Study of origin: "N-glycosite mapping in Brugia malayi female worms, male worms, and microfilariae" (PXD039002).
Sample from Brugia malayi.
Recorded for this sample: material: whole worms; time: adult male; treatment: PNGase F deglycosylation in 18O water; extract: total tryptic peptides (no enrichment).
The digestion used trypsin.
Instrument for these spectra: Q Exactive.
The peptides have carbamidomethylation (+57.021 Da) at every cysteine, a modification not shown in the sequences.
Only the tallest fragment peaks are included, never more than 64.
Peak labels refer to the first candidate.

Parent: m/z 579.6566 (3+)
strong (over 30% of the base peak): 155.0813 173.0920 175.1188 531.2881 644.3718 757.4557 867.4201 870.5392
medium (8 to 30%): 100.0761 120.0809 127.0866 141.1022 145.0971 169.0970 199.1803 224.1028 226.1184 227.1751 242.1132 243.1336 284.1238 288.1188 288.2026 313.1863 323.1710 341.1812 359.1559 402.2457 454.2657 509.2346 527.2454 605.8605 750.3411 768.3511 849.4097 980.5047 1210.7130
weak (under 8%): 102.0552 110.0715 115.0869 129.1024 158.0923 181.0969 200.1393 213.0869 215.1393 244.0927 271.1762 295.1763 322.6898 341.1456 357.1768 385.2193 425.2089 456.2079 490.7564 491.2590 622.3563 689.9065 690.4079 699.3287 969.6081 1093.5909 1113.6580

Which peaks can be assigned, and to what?
175.1188 is y1+ +R, 288.2026 is y2+ +L, 402.2457 is y3+ +N, 531.2881 is y4+ +E, 644.3718 is y5+ +L, 322.6898 is y5++, 757.4557 is y6+ +L, 870.5392 is y7+ +I, 969.6081 is y8+ +V, 1113.6580 is y10+ +GS, 1210.7130 is y11+ +P, 605.8605 is y11++, 689.9065 is y13++ +PA, 173.0920 is b2+ +AT, 359.1559 is b4+ +AD, 456.2079 is b5+ +P, 527.2454 is b6+ +A, 768.3511 is b9+ +PGS, 867.4201 is b10+ +V, 980.5047 is b11+ +I, 1093.5909 is b12+ +L, 158.0923 is y1-NH3+, 271.1762 is y2-NH3+, 385.2193 is y3-NH3+, 155.0813 is b2-H2O+, 226.1184 is b3-H2O+, 341.1456 is b4-H2O+, 509.2346 is b6-H2O+, 750.3411 is b9-H2O+, 849.4097 is b10-H2O+, 145.0971 is a2+, 141.1022 is internal PA-CO, 169.0970 is internal PA, 199.1803 is internal IL-CO, 213.0869 is internal DP, 215.1393 is internal LE-CO, 224.1028 is internal PGS-H2O, 227.1751 is internal IL, 242.1132 is internal PGS, 243.1336 is internal LE, 244.0927 is internal EN, 284.1238 is internal ADP, 288.1188 is internal TAD, 323.1710 is internal PAPG, 341.1812 is internal PGSV, 357.1768 is internal LEN, 454.2657 is internal PGSVI, 102.0552 is imm. E, 690.4079 is y13++ iso1

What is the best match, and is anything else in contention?
ATADPAPGSVILLENLR (99%)

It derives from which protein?
Phosphoglycerate kinase (bma-pgk-1, A0A0H5S3P5), residues 105 to 121.

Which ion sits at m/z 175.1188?
Identity of m/z 175.1188: y1+ - the last residue (R), charge 1+.

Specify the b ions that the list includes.
b2, b4, b5, b6, b9, b10, b11 and b12.